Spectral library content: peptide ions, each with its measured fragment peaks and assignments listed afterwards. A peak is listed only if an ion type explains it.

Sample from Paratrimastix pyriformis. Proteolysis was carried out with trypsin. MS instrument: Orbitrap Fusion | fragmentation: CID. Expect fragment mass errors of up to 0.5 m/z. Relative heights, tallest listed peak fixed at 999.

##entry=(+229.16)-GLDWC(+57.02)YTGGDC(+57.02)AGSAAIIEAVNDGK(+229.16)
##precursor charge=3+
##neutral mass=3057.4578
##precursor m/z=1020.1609
Ion m/z|Height|ion
376.27|136|y1
433.28|452|y2
548.26|320|y3
645.40|168|y4-NH3
662.33|999|y4
663.40|203|y4 iso1
761.61|820|y5
822.01|212|b13^2
832.42|488|y6
833.32|139|y6 iso1
861.39|154|b5
865.48|119|b14^2
900.98|139|b15^2
936.33|679|b16^2
944.48|138|y7-NH3
961.45|474|y7
962.45|194|y7 iso1
1049.43|215|b18^2
1074.63|397|y8
1075.56|199|y8 iso1
1125.53|149|b7
1187.81|139|y9
1314.04|216|b23^2
1585.70|142|b12
1586.71|110|b12 iso1
//
Assignment confidence: high